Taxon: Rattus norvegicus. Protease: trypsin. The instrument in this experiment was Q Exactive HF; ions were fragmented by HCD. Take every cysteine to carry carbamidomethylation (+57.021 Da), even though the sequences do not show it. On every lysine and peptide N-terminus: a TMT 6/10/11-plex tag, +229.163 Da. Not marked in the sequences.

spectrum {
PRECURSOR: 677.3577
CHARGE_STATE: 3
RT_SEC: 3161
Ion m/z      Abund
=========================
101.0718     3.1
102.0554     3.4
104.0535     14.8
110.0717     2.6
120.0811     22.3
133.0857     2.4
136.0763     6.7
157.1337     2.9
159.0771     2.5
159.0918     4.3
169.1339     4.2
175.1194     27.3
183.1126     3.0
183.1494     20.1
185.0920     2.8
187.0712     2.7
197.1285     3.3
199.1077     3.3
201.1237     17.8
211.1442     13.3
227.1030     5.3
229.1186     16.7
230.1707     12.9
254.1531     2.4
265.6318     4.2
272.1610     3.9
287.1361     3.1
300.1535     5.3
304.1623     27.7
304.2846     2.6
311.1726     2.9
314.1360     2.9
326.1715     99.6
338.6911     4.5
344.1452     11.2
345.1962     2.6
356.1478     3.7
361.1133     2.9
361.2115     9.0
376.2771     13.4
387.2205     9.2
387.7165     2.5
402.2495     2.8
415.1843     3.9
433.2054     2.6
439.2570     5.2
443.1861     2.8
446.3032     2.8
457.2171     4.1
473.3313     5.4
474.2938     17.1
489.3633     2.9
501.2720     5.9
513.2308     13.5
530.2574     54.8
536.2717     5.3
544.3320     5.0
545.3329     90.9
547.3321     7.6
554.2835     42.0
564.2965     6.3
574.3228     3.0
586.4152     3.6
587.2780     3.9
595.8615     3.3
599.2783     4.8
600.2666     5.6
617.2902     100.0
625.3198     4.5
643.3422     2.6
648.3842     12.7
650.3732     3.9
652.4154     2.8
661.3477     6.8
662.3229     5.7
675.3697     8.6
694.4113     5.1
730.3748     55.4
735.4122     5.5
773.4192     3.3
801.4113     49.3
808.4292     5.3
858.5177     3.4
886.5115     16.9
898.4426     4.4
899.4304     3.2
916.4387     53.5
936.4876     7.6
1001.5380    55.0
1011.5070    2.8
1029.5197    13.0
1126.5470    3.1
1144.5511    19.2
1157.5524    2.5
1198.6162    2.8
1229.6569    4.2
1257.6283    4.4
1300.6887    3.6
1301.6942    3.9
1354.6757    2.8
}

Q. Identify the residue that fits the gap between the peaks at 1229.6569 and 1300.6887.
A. The two peaks differ by 71.0318; this matches alanine (A), residue mass 71.0371.

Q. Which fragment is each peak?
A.
102.0554 E immonium
104.0535 M immonium
159.0771 internal-DA-CO
175.1194 y1
183.1126 internal-LS-H2O
183.1494 internal-PL-CO
185.0920 internal-SP
187.0712 internal-DA
199.1077 internal-PE-CO
201.1237 internal-LS
211.1442 internal-PL
227.1030 internal-PE
229.1186 internal-LD
230.1707 cleaved tag
265.6318 y4²⁺
272.1610 internal-ALS
287.1361 y2-NH3
300.1535 internal-LDA
304.1623 y2
314.1360 internal-SPE
326.1715 internal-PLD
344.1452 internal-DLD
356.1478 internal-PEE
361.2115 b1
415.1843 internal-DLDA
433.2054 y3
439.2570 internal-PLDL
446.3032 a2
474.2938 b2
513.2308 y4-NH3
530.2574 y4
545.3329 b3
554.2835 internal-PLDLD
599.2783 y5-H2O
600.2666 y5-NH3
617.2902 y5
625.3198 internal-PLDLDA
730.3748 y6
773.4192 b5
801.4113 y7
858.5177 a6
886.5115 b6
916.4387 y8
1001.5380 b7
1011.5070 y9-H2O
1029.5197 y9
1126.5470 y10-H2O
1144.5511 y10
1229.6569 b9
1257.6283 y11
1300.6887 b10
1301.6942 b10 iso1
1354.6757 y12

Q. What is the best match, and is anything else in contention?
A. MLAMPLDLDALSPEER (high)

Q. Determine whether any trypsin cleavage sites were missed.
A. None were missed.

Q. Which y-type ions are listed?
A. y1, y2, y3, y4, y5, y6, y7, y8, y9, y10, y11 and y12.

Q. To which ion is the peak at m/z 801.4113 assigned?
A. You are looking at y7 at m/z 801.4113, which corresponds to the last 7 residues (ALSPEER), charge 1+.

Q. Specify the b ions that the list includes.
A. b1, b2, b3, b5, b6, b7, b9 and b10.